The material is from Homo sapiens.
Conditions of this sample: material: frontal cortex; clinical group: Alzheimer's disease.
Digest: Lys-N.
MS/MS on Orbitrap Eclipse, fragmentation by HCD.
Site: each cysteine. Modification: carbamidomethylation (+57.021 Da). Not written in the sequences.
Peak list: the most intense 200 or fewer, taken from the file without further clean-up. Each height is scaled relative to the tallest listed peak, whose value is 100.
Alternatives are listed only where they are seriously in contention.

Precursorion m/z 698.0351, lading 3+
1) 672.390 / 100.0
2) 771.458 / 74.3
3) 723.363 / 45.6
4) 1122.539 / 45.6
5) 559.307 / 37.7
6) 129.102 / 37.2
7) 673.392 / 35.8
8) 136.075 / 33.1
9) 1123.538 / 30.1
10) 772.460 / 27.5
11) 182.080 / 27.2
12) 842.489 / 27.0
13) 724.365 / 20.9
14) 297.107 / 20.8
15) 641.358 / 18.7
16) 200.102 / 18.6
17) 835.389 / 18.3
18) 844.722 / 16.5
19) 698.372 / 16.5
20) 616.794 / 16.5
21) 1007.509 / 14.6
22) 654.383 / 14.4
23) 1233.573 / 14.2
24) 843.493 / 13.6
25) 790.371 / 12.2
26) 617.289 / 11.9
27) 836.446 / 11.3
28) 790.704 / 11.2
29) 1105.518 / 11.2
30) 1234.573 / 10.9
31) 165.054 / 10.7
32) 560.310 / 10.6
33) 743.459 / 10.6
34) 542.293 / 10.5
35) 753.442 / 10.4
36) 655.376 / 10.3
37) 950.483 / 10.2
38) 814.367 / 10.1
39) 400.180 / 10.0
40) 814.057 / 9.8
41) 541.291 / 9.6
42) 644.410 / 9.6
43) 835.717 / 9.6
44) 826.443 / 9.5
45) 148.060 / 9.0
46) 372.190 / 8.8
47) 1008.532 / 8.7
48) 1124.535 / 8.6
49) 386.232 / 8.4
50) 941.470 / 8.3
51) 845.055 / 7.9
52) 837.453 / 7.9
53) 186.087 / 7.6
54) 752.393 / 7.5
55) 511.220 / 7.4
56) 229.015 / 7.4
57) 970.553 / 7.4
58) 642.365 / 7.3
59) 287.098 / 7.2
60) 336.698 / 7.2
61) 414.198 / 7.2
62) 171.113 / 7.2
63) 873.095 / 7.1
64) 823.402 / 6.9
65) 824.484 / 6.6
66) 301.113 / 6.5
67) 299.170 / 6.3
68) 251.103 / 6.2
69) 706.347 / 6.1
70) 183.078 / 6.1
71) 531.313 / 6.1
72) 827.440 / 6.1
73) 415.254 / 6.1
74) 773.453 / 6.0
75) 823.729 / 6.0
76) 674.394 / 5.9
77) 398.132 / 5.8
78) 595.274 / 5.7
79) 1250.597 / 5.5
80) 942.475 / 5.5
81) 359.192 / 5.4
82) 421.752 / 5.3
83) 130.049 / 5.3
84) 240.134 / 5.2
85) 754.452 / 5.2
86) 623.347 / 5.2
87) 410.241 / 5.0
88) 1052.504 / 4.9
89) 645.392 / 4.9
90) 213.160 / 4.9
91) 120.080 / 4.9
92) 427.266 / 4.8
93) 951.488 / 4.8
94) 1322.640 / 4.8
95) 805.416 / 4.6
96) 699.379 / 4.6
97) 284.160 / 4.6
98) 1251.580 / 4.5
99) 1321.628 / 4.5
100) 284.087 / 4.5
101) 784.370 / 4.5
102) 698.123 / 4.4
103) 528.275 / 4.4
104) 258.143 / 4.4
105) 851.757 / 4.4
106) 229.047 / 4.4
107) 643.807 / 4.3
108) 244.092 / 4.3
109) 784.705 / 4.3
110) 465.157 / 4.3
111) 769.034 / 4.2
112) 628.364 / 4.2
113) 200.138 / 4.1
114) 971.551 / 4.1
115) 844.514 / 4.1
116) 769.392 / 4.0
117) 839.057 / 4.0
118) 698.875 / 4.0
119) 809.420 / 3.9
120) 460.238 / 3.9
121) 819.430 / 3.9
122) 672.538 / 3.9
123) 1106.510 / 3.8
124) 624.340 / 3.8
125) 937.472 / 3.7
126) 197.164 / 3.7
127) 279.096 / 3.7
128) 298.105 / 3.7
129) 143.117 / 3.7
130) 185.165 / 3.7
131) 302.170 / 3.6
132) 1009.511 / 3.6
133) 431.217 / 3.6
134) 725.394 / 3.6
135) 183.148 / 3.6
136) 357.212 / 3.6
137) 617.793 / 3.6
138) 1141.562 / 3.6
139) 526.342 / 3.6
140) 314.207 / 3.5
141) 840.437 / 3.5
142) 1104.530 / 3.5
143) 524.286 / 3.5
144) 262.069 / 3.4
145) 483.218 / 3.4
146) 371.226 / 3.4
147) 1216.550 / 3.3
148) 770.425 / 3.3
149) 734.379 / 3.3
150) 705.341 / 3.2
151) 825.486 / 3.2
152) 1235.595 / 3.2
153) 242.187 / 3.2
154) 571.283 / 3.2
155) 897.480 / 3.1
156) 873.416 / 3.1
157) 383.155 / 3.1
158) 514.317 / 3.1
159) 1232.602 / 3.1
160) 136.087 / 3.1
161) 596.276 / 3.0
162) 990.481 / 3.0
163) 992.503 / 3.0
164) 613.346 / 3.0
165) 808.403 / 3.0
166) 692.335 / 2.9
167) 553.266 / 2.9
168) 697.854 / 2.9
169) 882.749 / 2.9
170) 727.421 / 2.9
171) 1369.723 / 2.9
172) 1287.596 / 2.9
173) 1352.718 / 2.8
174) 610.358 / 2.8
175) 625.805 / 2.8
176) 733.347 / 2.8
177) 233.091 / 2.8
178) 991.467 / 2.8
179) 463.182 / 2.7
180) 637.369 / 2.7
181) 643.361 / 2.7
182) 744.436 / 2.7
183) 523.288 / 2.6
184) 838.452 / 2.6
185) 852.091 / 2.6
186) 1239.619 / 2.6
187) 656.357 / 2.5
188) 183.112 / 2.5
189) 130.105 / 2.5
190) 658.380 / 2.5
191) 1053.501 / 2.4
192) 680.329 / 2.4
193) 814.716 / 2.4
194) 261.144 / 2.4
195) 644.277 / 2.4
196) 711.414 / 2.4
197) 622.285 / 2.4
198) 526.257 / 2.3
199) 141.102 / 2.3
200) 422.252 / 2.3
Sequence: KETTVLVAQN[Deamidated]GNIKIGQDY
Posterior probability: 99%
Could also be: nothing close
Modified residues: deamidation on N10
Formula: C91H150N24O32
Theoretical neutral mass: 2091.0848 Da
Precursor mass error: -0.6 ppm
Intensity explained: 59%
Protein: Versican core protein (VCAN, P13611)
Protein's organism: Homo sapiens
Order not fixed by the main ion series: K1-E2, I15-Q17
Assignments: [(182.080, "y1+"), (297.107, "y2+"), (595.274, "y5+"), (723.363, "y6+"), (836.446, "y7+"), (950.483, "y8+"), (1007.509, "y9+"), (1122.539, "y10+"), (1250.597, "y11+"), (625.805, "y11++"), (1321.628, "y12+"), (258.143, "b2+"), (359.192, "b3+"), (460.238, "b4+"), (559.307, "b5+"), (672.390, "b6+"), (336.698, "b6++"), (771.458, "b7+"), (386.232, "b7++"), (842.489, "b8+"), (421.752, "b8++"), (970.553, "b9+"), (1369.723, "b13+"), (279.096, "y2-H2O+"), (465.157, "y4-NH3+"), (990.481, "y9-NH3+"), (1104.530, "y10-H2O+"), (1105.518, "y10-NH3+"), (1233.573, "y11-NH3+"), (616.794, "y11-H2O++"), (240.134, "b2-H2O+"), (541.291, "b5-H2O+"), (654.383, "b6-H2O+"), (753.442, "b7-H2O+"), (824.484, "b8-H2O+"), (1239.619, "b12-NH3+"), (531.313, "a5+"), (743.459, "a7+"), (143.117, "int VA-CO"), (171.113, "int VA"), (185.165, "int VL-CO"), (186.087, "int GQ"), (200.102, "int AQ"), (213.160, "int VL"), (242.187, "int IK"), (244.092, "int QN[Deamidated]"), (284.160, "int TTV-H2O"), (287.098, "int N[Deamidated]GN"), (299.170, "int VAQ"), (301.113, "int QN[Deamidated]G"), (302.170, "int TTV"), (314.207, "int TVL"), (400.180, "int N[Deamidated]GNI"), (414.198, "int VAQN[Deamidated]"), (415.254, "int TTVL"), (427.266, "int KIGQ"), (136.075, "Y immonium"), (422.252, "b8++ 13C"), (560.310, "b5+ 13C"), (596.276, "y5+ 13C"), (673.392, "b6+ 13C"), (674.394, "b6+ 13C2"), (724.365, "y6+ 13C"), (754.452, "b7-H2O+ 13C"), (772.460, "b7+ 13C"), (825.486, "b8-H2O+ 13C"), (837.453, "y7+ 13C"), (838.452, "y7+ 13C2"), (843.493, "b8+ 13C"), (951.488, "y8+ 13C"), (971.551, "b9+ 13C"), (1123.538, "y10+ 13C"), (1124.535, "y10+ 13C2"), (1234.573, "y11-NH3+ 13C"), (1322.640, "y12+ 13C")]